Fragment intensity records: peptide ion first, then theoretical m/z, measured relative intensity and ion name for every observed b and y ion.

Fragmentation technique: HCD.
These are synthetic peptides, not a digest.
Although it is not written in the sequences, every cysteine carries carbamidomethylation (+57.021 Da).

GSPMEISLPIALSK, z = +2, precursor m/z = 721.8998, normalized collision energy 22
147.113/0.02 = y1+, 234.145/0.07 = y2+, 242.114/0.02 = b3+, 347.229/0.02 = y3+, 373.154/0.04 = b4+, 418.266/0.02 = y4+,
502.197/0.13 = b5+, 615.281/0.13 = b6+, 628.403/0.18 = y6+, 649.873/1.00 = y12++, 693.389/0.04 = y13++, 702.313/0.05 = b7+,
741.487/0.10 = y7+, 828.519/0.29 = y8+, 941.603/0.20 = y9+, 1070.646/0.11 = y10+, 1201.686/0.03 = y11+, 1209.655/0.03 = b12+,
1296.687/0.01 = b13+

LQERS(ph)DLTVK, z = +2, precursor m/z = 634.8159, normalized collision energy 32
147.113/1.00 = y1+, 242.150/0.18 = b2+, 246.181/0.56 = y2+, 347.229/0.33 = y3+, 371.193/0.05 = b3+, 405.163/0.06 = b6++,
449.723/0.03 = y7++, 460.313/0.33 = y4+, 461.705/0.03 = b7++, 512.229/0.08 = b8++, 527.294/0.13 = b4+, 575.340/0.06 = y5+,
578.274/0.02 = y9++, 694.292/0.06 = b5+, 809.319/0.39 = b6+, 922.403/0.24 = b7+, 1023.451/0.12 = b8+, 1122.519/0.10 = b9+

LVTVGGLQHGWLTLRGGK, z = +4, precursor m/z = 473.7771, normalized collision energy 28
213.160/0.14 = b2+, 314.207/0.02 = b3+, 474.937/0.01 = y13+++, 493.944/0.13 = y14+++, 526.967/0.06 = y15+++, 530.341/0.01 = y5+,
560.650/0.02 = y16+++, 562.820/0.08 = y10++, 626.849/0.03 = y11++, 631.389/0.06 = y6+, 683.391/0.02 = y12++, 711.902/0.05 = y13++,
740.413/1.00 = y14++, 744.473/0.04 = y7+, 789.947/0.08 = y15++, 840.471/0.02 = y16++, 930.552/0.02 = y8+, 987.573/0.05 = y9+,
1124.632/0.03 = y10+

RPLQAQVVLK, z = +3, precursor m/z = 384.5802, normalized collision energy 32
147.113/0.48 = y1+, 248.156/0.14 = b4++, 254.161/1.00 = b2+, 260.197/0.59 = y2+, 283.674/0.06 = b5++, 359.265/0.32 = y3+,
367.245/0.92 = b3+, 458.334/0.31 = y4+, 495.304/0.49 = b4+, 566.341/0.31 = b5+, 586.392/0.12 = y5+, 657.429/0.24 = y6+,
694.399/0.11 = b6+

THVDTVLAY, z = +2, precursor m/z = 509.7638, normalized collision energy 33
182.081/1.00 = y1+, 239.114/0.17 = b2+, 253.118/0.29 = y2+, 327.166/0.01 = b6++, 338.182/0.15 = b3+, 453.209/0.11 = b4+,
554.257/0.22 = b5+, 653.325/0.51 = b6+, 766.409/0.24 = b7+, 837.446/0.11 = b8+

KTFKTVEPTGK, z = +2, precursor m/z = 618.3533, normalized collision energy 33
147.113/0.17 = y1+, 204.134/0.45 = y2+, 230.150/0.14 = b2+, 305.182/0.12 = y3+, 377.218/0.16 = b3+, 402.235/1.00 = y4+,
430.248/0.07 = y8++, 466.266/0.06 = b8++, 503.782/0.07 = y9++, 505.313/0.12 = b4+, 531.277/0.17 = y5+, 545.301/0.09 = b10++,
554.306/0.17 = y10++, 606.361/0.04 = b5+, 630.346/0.14 = y6+, 705.429/0.06 = b6+, 731.393/0.58 = y7+, 834.472/0.30 = b7+,
859.488/0.32 = y8+, 1006.557/0.39 = y9+, 1032.572/0.06 = b9+, 1089.594/0.09 = b10+, 1107.604/0.29 = y10+

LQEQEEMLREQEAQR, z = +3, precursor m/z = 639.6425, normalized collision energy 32
175.119/0.07 = y1+, 242.150/0.19 = b2+, 371.193/0.04 = b3+, 374.215/0.06 = y3+, 458.733/0.04 = y7++, 503.257/0.02 = y4+,
515.275/0.06 = y8++, 580.796/0.12 = y9++, 628.294/0.04 = b5+, 631.316/0.05 = y5+, 645.317/0.17 = y10++, 709.838/0.19 = y11++,
760.358/0.03 = y6+, 773.868/0.27 = y12++, 838.389/1.00 = y13++, 902.418/0.14 = y14++

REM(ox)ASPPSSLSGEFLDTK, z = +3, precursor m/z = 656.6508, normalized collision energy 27
147.113/0.05 = y1+, 248.160/0.17 = y2+, 296.131/0.13 = b5++, 344.658/0.17 = b6++, 363.187/0.13 = y3+, 393.184/0.09 = b7++,
436.700/0.03 = b8++, 448.722/0.02 = y8++, 476.271/0.09 = y4+, 480.216/0.02 = b9++, 504.223/0.08 = b4+, 536.758/0.13 = b10++,
580.274/0.22 = b11++, 591.255/0.98 = b5+, 608.785/0.01 = b12++, 623.340/0.16 = y5+, 673.306/0.05 = b13++, 689.348/0.47 = y13++,
752.383/0.09 = y6+, 803.383/0.02 = b15++, 809.404/0.61 = y7+, 872.393/0.12 = b8+, 896.436/1.00 = y8+, 959.425/0.37 = b9+,
1009.520/0.14 = y9+, 1072.509/0.07 = b10+, 1096.552/0.12 = y10+, 1183.584/0.12 = y11+, 1280.637/0.12 = y12+

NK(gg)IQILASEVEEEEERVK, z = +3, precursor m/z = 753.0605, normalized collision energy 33
147.113/0.14 = y1+, 246.181/0.07 = y2+, 357.188/0.90 = b2+, 402.282/0.18 = y3+, 412.753/0.09 = b6++, 448.272/0.06 = b7++,
459.730/0.07 = y7++, 470.272/0.55 = b3+, 491.788/0.05 = b8++, 524.251/0.08 = y8++, 531.325/0.29 = y4+, 573.786/0.17 = y9++,
598.331/0.16 = b4+, 638.307/0.05 = y10++, 660.367/0.30 = y5+, 670.364/0.03 = b11++, 681.823/0.27 = y11++, 711.415/0.36 = b5+,
717.341/0.38 = y12++, 773.883/0.54 = y13++, 789.410/0.46 = y6+, 824.499/0.13 = b6+, 830.425/0.45 = y14++, 894.455/0.66 = y15++,
895.536/0.12 = b7+, 918.453/0.71 = y7+, 950.997/0.69 = y16++, 982.568/0.06 = b8+, 1047.495/1.00 = y8+, 1072.066/0.04 = y17++,
1111.611/0.15 = b9+, 1146.564/0.56 = y9+, 1275.606/0.26 = y10+, 1362.638/0.59 = y11+, 1433.675/0.50 = y12+, 1546.760/0.26 = y13+,
1659.844/0.07 = y14+

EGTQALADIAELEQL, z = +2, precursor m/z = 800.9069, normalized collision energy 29
132.102/0.29 = y1+, 260.160/1.00 = y2+, 389.203/0.20 = y3+, 502.287/0.14 = y4+, 600.299/0.32 = b6+, 671.336/0.39 = b7+,
702.367/0.17 = y6+, 786.363/0.40 = b8+, 899.447/0.43 = b9+, 970.484/0.30 = b10+, 1099.527/0.70 = b11+, 1212.611/0.18 = b12+

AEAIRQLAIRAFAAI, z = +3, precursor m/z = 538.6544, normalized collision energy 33
132.102/0.32 = y1+, 201.087/0.09 = b2+, 203.139/0.10 = y2+, 272.124/0.02 = b3+, 541.309/0.02 = b5+, 561.841/0.03 = b10++,
597.359/0.03 = b11++, 615.378/0.02 = y11++, 648.383/0.02 = y6+, 669.368/0.02 = b6+, 670.893/0.16 = b12++, 671.919/0.06 = y12++,
706.412/0.68 = b13++, 707.438/0.46 = y13++, 741.931/1.00 = b14++, 761.467/0.04 = y7+, 771.959/0.05 = y14++, 782.452/0.01 = b7+,
832.504/0.04 = y8+, 853.489/0.02 = b8+